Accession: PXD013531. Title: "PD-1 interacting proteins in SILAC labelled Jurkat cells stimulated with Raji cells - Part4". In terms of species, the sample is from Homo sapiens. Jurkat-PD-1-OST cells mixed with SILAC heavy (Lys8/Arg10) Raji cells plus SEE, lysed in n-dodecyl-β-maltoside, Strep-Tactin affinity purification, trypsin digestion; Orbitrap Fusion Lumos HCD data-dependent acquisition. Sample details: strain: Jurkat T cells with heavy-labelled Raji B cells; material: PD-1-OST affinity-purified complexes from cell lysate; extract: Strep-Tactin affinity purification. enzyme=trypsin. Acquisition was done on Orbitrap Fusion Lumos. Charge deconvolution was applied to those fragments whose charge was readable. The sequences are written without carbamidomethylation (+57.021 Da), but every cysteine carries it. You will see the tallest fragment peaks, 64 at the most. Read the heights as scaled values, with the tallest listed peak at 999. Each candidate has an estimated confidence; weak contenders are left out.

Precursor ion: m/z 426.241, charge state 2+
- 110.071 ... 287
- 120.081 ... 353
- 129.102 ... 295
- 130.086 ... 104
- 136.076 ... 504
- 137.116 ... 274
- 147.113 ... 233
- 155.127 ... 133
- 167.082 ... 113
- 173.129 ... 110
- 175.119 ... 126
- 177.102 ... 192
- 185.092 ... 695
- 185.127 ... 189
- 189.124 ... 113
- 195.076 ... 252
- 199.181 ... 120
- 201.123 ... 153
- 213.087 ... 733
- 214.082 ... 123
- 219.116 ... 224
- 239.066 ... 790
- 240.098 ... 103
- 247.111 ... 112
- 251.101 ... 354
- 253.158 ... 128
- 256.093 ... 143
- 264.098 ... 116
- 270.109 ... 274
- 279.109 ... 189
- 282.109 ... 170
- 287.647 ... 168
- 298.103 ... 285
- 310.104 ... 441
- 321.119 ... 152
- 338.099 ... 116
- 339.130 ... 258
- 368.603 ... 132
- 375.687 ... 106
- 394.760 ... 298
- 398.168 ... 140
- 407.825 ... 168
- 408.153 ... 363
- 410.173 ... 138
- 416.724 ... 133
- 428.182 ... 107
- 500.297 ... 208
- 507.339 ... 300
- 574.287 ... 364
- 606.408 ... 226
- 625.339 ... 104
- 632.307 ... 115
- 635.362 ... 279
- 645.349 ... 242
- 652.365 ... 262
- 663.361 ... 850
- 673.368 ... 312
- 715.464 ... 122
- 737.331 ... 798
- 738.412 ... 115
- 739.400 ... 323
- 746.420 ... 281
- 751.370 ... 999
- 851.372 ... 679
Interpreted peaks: -
Match: none found
Neutral mass: 850.467 Da